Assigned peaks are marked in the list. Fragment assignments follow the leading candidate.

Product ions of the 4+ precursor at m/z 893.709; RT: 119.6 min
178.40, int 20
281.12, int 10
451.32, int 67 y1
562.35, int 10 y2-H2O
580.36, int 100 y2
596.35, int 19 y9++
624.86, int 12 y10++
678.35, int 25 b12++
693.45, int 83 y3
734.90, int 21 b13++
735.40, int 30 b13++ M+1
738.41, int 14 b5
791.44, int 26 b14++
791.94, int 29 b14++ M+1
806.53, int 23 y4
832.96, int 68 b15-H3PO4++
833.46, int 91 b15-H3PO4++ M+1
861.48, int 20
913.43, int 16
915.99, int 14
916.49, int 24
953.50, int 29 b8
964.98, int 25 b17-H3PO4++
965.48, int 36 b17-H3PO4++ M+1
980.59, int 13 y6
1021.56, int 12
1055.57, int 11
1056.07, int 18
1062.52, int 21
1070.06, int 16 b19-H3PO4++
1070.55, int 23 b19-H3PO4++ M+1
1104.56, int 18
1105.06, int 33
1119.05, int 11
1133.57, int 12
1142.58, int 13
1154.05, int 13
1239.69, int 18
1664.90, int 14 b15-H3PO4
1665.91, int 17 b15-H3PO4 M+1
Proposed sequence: [TMTpro]-ASFGATGGPPAHLLT[Phospho]PS[Phospho]PLSGPGGSSLLEK[TMTpro]
Probability: 95%
Modifications: a TMTpro tag on the N-terminus, phosphorylation on T15, phosphorylation on S17 and a TMTpro tag on K30
Monoisotopic mass: 3570.8022 Da
Matched intensity: 74%
Bonds covered: 12 of 29
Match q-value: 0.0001
Protein match: Histone-lysine N-methyltransferase 2D (KMT2D, O14686)
Residues: 3183-3212
Measured neutral mass: 3570.807 Da
Order taken from the database: A1-A5, T6-G8, P9-H12, T15-S20, P22-G24

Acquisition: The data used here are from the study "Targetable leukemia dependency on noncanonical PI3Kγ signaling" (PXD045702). In terms of species, the sample is from Homo sapiens. Experimental condition: extract: phosphopeptide enrichment (Fe-NTA). The proteins had been digested by trypsin. Setup: Orbitrap Fusion Lumos, HCD.